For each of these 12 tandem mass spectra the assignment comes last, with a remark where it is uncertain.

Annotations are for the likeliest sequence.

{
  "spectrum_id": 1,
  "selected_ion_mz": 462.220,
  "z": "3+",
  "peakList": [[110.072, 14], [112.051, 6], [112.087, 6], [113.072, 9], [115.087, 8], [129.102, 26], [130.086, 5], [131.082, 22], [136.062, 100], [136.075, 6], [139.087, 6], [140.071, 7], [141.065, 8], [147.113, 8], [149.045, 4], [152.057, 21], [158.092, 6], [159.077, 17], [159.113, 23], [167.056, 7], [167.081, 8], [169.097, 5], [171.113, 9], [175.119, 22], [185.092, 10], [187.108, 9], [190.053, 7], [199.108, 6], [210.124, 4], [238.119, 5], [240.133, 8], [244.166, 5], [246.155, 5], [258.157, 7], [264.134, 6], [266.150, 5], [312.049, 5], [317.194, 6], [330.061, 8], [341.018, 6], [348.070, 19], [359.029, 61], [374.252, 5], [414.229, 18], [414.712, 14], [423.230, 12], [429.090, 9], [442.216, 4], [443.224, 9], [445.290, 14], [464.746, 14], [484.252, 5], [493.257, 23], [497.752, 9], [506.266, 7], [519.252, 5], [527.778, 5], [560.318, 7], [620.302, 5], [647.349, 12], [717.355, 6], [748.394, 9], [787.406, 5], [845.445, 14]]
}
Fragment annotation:
y1: 147.11
y3: 374.25
y4: 445.29
y5: 560.32
y6: 647.35
y7: 748.39
y8: 845.45
y8²⁺: 423.23
b2: 159.08
y1-H2O: 129.10
y1-NH3: 130.09
y8-NH3²⁺: 414.71
y9-H3PO4²⁺: 464.75
b2-H2O: 141.07
b3-H2O: 240.13
a2: 131.08
imm R-NH3: 112.09
Proposed sequence: ASVTT(+79.97)PTSDAARK
Estimated confidence: fairly high
Modified residues: phosphorylation on T5
Monoisotopic mass: 1383.6395 Da
Bonds covered: 8 of 12
Species: Neurospora crassa

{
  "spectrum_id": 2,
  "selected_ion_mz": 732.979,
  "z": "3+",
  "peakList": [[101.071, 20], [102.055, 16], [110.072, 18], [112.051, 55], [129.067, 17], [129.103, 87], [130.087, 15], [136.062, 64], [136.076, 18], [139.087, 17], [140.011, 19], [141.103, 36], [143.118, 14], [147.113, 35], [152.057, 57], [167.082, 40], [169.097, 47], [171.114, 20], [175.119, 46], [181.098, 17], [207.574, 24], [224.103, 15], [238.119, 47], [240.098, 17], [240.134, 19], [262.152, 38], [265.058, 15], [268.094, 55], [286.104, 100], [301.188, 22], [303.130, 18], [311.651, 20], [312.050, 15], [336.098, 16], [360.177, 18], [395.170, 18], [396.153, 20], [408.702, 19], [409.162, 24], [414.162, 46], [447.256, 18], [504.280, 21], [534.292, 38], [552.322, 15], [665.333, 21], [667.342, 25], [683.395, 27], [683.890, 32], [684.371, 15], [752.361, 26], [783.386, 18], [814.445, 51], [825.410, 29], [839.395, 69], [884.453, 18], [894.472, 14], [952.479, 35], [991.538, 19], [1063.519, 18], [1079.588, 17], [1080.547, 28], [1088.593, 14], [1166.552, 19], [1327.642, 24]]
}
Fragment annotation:
y1: 175.12
y2: 262.15
y4: 504.28
y5: 667.34
y7: 825.41
b2: 169.10
b3: 336.10
y11-H3PO4: 1166.55
y15-H3PO4²⁺: 783.39
b3-H3PO4: 238.12
a2: 141.10
imm E: 102.06
imm Y: 136.08
Proposed sequence: APS(+79.97)PTPSSKSNGT(+79.97)GTYLESR
Estimated confidence: low
Competing matches: APS(+79.97)PTPSSKS(+79.97)NGTGTYLESR [very low]; APS(+79.97)PTPS(+79.97)SKSNGTGTYLESR [very low]

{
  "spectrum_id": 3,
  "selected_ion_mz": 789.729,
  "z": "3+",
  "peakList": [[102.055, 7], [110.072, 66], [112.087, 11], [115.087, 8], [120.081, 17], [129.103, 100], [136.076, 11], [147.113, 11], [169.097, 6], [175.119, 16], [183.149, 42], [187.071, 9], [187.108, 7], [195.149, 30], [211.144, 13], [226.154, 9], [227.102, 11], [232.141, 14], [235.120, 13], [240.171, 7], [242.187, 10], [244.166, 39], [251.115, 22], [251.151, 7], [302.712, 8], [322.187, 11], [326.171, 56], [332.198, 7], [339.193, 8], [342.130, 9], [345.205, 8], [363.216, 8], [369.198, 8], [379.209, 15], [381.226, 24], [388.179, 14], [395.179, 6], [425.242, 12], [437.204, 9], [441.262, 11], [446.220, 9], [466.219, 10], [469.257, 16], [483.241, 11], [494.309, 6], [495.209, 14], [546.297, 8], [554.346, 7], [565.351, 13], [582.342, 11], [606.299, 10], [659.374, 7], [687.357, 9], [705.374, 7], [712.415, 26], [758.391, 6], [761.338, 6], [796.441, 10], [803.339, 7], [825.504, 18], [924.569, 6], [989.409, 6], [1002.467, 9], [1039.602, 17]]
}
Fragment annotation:
y1: 147.11
y2: 244.17
y3: 381.23
y4: 494.31
y5: 565.35
y6: 712.42
y7: 825.50
y8: 924.57
y9: 1039.60
b2: 251.12
b3: 379.21
b7: 803.34
b9: 989.41
b9²⁺: 495.21
y1-H2O: 129.10
y2-H2O: 226.15
y3-H2O: 363.22
b6-H3PO4: 606.30
b7-H3PO4: 705.37
b9-H3PO4²⁺: 446.22
int ALH: 322.19
int PID: 326.17
int LFA: 332.20
int DEP: 342.13
int PIDV: 425.24
int FALH: 469.26
imm E: 102.06
imm H: 110.07
imm F: 120.08
Proposed sequence: (+42.01)-AHKS(+79.97)SAVADEPIDVLFALHPK
Estimated confidence: low
Competing matches: (+42.01)-AHKSS(+79.97)AVADEPIDVLFALHPK [low]
Species: Neurospora crassa

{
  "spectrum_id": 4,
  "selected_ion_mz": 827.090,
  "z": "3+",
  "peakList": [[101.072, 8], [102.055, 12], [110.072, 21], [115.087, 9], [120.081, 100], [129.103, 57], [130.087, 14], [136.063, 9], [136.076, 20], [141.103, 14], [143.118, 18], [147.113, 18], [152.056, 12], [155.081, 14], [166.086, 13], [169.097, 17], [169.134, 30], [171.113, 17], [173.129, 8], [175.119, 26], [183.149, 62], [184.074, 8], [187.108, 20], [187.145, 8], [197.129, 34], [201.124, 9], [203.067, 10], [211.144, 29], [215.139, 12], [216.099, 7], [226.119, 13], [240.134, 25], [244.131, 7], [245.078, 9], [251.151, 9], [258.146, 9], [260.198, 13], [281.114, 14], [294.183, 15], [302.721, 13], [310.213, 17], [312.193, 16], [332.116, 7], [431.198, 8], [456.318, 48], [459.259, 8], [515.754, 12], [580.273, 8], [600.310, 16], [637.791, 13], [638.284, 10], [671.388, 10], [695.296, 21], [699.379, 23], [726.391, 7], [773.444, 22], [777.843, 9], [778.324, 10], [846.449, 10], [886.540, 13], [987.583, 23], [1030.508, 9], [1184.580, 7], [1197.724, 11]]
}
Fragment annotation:
y1: 147.11
y2: 260.20
y4: 456.32
y7: 773.44
y8: 886.54
y9: 987.58
y11: 1197.72
b2: 244.13
y1-H2O: 129.10
y1-NH3: 130.09
b2-H2O: 226.12
b11-H3PO4: 1184.58
imm E: 102.06
Proposed sequence: KDS(+79.97)GKELSDELPITLSTEPVIK
Estimated confidence: low
Competing matches: KDSGKELS(+79.97)DELPITLSTEPVIK [low]
Species: Neurospora crassa

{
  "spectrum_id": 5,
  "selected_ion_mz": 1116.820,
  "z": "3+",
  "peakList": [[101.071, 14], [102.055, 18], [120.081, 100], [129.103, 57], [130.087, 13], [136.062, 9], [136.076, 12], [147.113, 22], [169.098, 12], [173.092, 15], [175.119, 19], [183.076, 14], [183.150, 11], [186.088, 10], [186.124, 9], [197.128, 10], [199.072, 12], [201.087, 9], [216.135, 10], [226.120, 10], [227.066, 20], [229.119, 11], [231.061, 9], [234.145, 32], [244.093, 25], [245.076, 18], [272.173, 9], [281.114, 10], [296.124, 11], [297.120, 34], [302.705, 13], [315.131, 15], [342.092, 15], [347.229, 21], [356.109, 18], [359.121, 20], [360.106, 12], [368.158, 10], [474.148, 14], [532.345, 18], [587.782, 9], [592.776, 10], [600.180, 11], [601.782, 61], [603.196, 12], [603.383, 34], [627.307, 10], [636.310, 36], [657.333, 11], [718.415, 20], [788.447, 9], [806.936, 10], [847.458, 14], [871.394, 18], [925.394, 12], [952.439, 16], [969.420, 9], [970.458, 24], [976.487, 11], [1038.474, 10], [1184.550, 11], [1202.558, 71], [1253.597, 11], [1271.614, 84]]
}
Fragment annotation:
y1: 147.11
y2: 234.15
y3: 347.23
y5: 532.35
y6: 603.38
y7: 718.42
y8: 847.46
y9: 976.49
b2: 201.09
b3: 315.13
b9: 871.39
b10: 970.46
y1-H2O: 129.10
y1-NH3: 130.09
y2-H2O: 216.14
y11-H3PO4²⁺: 587.78
y12-H3PO4: 1271.61
y12-H3PO4²⁺: 636.31
b2-H2O: 183.08
b3-H2O: 297.12
b4-H2O: 368.16
b10-H2O: 952.44
a1: 102.06
a2: 173.09
int AN: 186.09
int KG: 186.12
int DE-H2O: 227.07
int EV: 229.12
int DD: 231.06
int DQ: 244.09
int DE: 245.08
int DDE-H2O: 342.09
int DQD: 359.12
int DDE: 360.11
int DQDD: 474.15
imm Q: 101.07
imm F: 120.08
Proposed sequence: EANAGNKGEVFFDQDDEIPS(+79.97)EEEDAGKLSK
Estimated confidence: fairly high
Modified residues: phosphorylation on S20
Monoisotopic mass: 3347.4355 Da
Bonds covered: 12 of 29
Species: Neurospora crassa

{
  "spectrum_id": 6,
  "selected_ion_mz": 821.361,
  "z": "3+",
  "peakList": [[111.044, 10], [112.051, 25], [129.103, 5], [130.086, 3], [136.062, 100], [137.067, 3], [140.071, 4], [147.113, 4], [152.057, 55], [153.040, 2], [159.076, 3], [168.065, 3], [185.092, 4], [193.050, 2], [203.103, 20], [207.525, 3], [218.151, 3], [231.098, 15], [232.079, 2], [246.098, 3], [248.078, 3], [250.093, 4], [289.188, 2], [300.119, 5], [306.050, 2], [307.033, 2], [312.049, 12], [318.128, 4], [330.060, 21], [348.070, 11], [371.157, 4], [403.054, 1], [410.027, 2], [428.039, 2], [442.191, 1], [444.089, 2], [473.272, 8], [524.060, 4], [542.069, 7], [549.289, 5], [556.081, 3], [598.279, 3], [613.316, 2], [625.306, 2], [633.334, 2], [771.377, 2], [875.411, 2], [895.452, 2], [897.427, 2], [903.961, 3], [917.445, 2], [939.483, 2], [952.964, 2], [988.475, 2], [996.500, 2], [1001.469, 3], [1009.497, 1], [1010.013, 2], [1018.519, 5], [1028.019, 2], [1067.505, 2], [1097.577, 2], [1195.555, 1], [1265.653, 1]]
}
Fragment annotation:
y1: 147.11
y2: 218.15
y3: 289.19
y5: 473.27
y12: 1195.56
y12²⁺: 598.28
b2: 231.10
b3: 318.13
y1-H2O: 129.10
y1-NH3: 130.09
y12-H3PO4: 1097.58
y12-H3PO4²⁺: 549.29
y14-H3PO4: 1265.65
y14-H3PO4²⁺: 633.33
y19-H3PO4²⁺: 917.45
y20-H3PO4²⁺: 952.96
y21-H3PO4²⁺: 988.48
y23-H3PO4²⁺: 1067.51
b3-H2O: 300.12
b4-H2O: 371.16
b5-H2O: 442.19
b11-H3PO4: 1001.47
a2: 203.10
Proposed sequence: TESAAASGRTS(+79.97)PAPSSGRAS(+79.97)PSAAK
Estimated confidence: low
Competing matches: TESAAAS(+79.97)GRTSPAPSSGRAS(+79.97)PSAAK [very low]; TESAAASGRTS(+79.97)PAPSS(+79.97)GRASPSAAK [very low]; TESAAASGRTS(+79.97)PAPS(+79.97)SGRASPSAAK [very low]

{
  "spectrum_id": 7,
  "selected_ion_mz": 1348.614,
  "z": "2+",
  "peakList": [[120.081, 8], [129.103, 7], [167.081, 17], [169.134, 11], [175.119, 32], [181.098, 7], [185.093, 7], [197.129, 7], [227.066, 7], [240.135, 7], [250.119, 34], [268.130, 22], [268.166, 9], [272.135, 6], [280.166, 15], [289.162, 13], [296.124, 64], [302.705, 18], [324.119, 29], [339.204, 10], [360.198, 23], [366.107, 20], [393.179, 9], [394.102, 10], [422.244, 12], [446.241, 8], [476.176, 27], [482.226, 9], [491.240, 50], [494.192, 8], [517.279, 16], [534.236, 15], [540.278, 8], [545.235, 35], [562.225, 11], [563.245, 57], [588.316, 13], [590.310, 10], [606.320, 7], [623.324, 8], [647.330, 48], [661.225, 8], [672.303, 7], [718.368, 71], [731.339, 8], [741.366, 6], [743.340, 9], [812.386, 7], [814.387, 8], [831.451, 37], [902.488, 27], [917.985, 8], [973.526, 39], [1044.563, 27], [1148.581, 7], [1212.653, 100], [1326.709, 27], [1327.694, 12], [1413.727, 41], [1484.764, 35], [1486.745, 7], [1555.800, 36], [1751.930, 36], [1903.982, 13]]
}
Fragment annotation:
y1: 175.12
y2: 289.16
y3: 360.20
y4: 491.24
y5: 590.31
y6: 647.33
y7: 718.37
y8: 831.45
y9: 902.49
y10: 973.53
y11: 1044.56
y13: 1212.65
y15: 1413.73
y16: 1484.76
y17: 1555.80
y19: 1751.93
y2-NH3: 272.14
y20-H3PO4²⁺: 917.99
b5-H3PO4: 482.23
int PS-H2O: 167.08
int VP-CO: 169.13
int PS: 185.09
int VP: 197.13
int PAA: 240.14
int PVA: 268.17
int PVAA: 339.20
int PST(+79.97): 366.11
int PS(+79.97)E: 394.10
int PVAASN: 540.28
int PST(+79.97)PV: 562.23
Proposed sequence: SVPS(+79.97)EPST(+79.97)PVAASNPAAAAIAGVMANR
Estimated confidence: low
Competing matches: SVPSEPS(+79.97)T(+79.97)PVAASNPAAAAIAGVMANR [very low]; S(+79.97)VPSEPST(+79.97)PVAASNPAAAAIAGVMANR [very low]
Species: Neurospora crassa

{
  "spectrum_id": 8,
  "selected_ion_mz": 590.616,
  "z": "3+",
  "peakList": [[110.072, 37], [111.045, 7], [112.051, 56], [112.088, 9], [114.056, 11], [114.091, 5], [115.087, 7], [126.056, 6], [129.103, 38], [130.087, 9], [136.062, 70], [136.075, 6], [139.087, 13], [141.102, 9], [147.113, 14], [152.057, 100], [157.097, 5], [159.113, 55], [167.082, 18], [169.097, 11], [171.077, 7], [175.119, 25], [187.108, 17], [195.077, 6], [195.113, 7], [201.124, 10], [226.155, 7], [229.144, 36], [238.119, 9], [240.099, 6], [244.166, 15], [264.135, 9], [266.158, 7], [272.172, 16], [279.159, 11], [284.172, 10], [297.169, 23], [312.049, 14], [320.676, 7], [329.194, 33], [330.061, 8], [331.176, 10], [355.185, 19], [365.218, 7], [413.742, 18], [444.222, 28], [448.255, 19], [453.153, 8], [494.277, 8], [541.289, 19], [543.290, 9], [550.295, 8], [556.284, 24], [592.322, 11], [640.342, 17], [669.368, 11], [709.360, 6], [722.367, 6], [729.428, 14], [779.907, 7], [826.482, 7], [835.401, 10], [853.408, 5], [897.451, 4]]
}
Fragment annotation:
y1: 147.11
y2: 284.17
y6: 556.28
y7: 669.37
b1: 114.06
b4: 444.22
y1-H2O: 129.10
y1-NH3: 130.09
y16-H3PO4²⁺: 779.91
b8-H3PO4: 835.40
imm H: 110.07
imm R-NH3: 112.09
Proposed sequence: (+42.01)-ASSRPPQS(+79.97)PAIGSGAHK
Estimated confidence: fairly high
Modified residues: acetylation on the N-terminus and phosphorylation on S8
Monoisotopic mass: 1768.8258 Da
Bonds covered: 6 of 16
Species: Neurospora crassa

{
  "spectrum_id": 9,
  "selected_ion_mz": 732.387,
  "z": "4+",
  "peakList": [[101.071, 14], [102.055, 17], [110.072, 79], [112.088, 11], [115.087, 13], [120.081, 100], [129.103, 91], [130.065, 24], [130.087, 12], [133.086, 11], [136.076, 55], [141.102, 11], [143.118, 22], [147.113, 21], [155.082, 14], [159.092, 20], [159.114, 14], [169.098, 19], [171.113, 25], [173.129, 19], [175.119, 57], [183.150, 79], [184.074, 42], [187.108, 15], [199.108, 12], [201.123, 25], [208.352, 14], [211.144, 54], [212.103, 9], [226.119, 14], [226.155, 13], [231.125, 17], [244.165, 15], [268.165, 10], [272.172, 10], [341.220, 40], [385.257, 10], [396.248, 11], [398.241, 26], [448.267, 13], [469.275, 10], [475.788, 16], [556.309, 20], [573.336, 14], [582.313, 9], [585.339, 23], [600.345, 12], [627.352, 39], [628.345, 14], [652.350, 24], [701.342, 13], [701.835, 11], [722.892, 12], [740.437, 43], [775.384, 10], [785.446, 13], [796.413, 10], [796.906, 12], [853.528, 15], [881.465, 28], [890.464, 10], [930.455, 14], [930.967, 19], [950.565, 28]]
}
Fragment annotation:
y1: 147.11
y2: 244.17
y3: 341.22
y4: 398.24
y5: 469.28
y6: 556.31
y7: 627.35
y8: 740.44
y9: 853.53
y10: 950.57
y10²⁺: 475.79
b2: 171.11
b3: 268.17
y1-H2O: 129.10
y1-NH3: 130.09
y2-H2O: 226.16
b14-H3PO4²⁺: 722.89
b17-H3PO4²⁺: 890.46
b17-H2O²⁺: 930.46
a2: 143.12
int AGP: 226.12
imm E: 102.06
imm H: 110.07
imm R-NH3: 112.09
imm F: 120.08
Proposed sequence: VAPLPRPHS(+79.97)AHLGETFSVPLIASAGPPK
Estimated confidence: fairly high
Competing matches: VAPLPRPHSAHLGETFS(+79.97)VPLIASAGPPK [very low]; VAPLPRPHSAHLGET(+79.97)FSVPLIASAGPPK [very low]
Modified residues: phosphorylation on S9
Monoisotopic mass: 2925.5266 Da
Bonds covered: 12 of 27
Species: Neurospora crassa

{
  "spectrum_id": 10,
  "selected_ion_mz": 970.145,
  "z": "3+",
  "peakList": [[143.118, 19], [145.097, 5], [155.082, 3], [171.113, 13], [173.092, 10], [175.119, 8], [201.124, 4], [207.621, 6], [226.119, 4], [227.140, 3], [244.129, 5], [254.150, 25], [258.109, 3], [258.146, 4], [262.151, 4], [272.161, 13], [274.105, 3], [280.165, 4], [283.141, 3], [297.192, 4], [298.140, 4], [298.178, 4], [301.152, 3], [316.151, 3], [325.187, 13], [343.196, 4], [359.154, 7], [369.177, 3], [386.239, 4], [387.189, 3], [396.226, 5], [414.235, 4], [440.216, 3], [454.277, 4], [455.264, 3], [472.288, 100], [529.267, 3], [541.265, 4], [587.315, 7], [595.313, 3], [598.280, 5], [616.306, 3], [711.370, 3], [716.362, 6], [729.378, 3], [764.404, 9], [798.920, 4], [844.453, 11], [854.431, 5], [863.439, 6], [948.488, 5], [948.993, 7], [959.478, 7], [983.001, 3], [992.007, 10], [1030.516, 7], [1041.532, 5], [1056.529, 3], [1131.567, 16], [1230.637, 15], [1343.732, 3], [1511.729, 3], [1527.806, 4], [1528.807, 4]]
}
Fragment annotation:
y1: 175.12
y2: 262.15
y4: 472.29
y5: 587.32
y6: 716.36
y7: 844.45
y8: 959.48
y9: 1030.52
y10: 1131.57
y11: 1230.64
y14: 1527.81
y14²⁺: 764.40
b2: 171.11
b3: 272.16
b4: 343.20
b5: 414.24
b6: 529.27
b8: 729.38
y4-H2O: 454.28
y4-NH3: 455.26
y15-H3PO4²⁺: 798.92
y16-H3PO4²⁺: 863.44
y18-H3PO4²⁺: 948.49
y19-H3PO4²⁺: 992.01
y20-H3PO4²⁺: 1041.53
b3-H2O: 254.15
b4-H2O: 325.19
b5-H2O: 396.23
b7-H2O: 598.28
b8-H2O: 711.37
a2: 143.12
a5: 386.24
int TA-CO: 145.10
int TA-H2O: 155.08
int TA: 173.09
int SL: 201.12
int DK: 244.13
int AAD: 258.11
int KE: 258.15
int ADS: 274.11
int PSI-H2O: 280.17
int DSL-H2O: 298.14
int PSI: 298.18
int DSL: 316.15
int TAAD: 359.15
int ADSL: 387.19
y18-H3PO4²⁺+i: 948.99
y14+i: 1528.81
Proposed sequence: GLTAADSLVSGLES(+79.97)PSIVTADKEDPLSR
Estimated confidence: high
Modified residues: phosphorylation on S14
Monoisotopic mass: 2907.4114 Da
Bonds covered: 17 of 27
Species: Neurospora crassa

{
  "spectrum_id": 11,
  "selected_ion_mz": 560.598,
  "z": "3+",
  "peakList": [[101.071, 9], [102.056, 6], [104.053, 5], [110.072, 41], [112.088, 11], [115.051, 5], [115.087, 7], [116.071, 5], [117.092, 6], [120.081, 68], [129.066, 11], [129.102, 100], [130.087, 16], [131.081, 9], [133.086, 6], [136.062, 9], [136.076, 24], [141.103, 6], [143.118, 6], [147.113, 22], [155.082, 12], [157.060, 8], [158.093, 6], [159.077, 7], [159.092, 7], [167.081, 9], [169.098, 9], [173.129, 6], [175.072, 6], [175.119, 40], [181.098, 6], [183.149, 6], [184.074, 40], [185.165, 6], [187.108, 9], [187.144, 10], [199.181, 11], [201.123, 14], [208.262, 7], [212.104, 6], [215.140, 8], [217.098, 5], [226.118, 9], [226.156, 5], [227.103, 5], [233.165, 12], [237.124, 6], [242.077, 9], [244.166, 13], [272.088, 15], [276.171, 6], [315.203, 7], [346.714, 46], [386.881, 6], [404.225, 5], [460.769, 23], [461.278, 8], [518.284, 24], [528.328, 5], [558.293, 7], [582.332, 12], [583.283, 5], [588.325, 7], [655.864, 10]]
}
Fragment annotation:
y1: 175.12
y5²⁺: 346.71
y6²⁺: 404.23
y7²⁺: 460.77
y8²⁺: 518.28
y9²⁺: 582.33
y10²⁺: 655.86
y1-NH3: 158.09
y4-NH3: 528.33
b3-H3PO4: 272.09
imm R-NH3: 112.09
imm F: 120.08
Proposed sequence: S(+79.97)DSFKDIDFTLRR
Estimated confidence: medium
Competing matches: SDS(+79.97)FKDIDFTLRR [very low]
Species: Neurospora crassa

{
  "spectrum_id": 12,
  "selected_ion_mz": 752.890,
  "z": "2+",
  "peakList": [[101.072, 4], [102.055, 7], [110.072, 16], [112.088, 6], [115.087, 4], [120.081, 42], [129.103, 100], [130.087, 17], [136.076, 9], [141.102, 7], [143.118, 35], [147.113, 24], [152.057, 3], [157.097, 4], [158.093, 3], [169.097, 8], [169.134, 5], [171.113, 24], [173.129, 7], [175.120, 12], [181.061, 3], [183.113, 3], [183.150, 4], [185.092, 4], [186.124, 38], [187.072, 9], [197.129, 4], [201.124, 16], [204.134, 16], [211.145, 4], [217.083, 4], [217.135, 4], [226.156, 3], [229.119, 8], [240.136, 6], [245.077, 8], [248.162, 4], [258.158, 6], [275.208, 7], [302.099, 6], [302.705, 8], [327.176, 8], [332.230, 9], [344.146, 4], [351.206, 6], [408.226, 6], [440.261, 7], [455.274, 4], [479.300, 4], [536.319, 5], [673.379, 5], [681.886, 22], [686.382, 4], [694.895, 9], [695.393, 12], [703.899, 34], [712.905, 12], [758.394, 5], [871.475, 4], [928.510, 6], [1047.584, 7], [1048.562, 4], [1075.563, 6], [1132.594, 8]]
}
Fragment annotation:
y1: 147.11
y2: 275.21
y3: 332.23
y4: 479.30
y5: 536.32
b2: 258.16
y1-H2O: 129.10
y1-NH3: 130.09
b3-H3PO4: 327.18
b4-H3PO4: 440.26
b7-H3PO4: 758.39
b8-H3PO4: 871.48
b9-H3PO4: 928.51
b10-H3PO4: 1075.56
b11-H3PO4: 1132.59
p-H3PO4²⁺: 703.90
imm R-NH3: 112.09
imm F: 120.08
Proposed sequence: RTS(+79.97)IFGNLGFGKK
Estimated confidence: fairly high
Modified residues: phosphorylation on S3
Monoisotopic mass: 1503.7599 Da
Bonds covered: 6 of 12

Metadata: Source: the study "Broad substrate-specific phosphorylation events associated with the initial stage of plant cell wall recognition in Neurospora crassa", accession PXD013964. Biological source: Neurospora crassa. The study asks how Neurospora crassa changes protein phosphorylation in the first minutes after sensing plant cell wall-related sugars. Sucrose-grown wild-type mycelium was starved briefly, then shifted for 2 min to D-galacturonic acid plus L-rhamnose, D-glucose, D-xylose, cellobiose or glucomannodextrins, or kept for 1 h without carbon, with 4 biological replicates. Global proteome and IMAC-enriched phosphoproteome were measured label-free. For digestion, trypsin was used. Mass spectrometer: Q Exactive.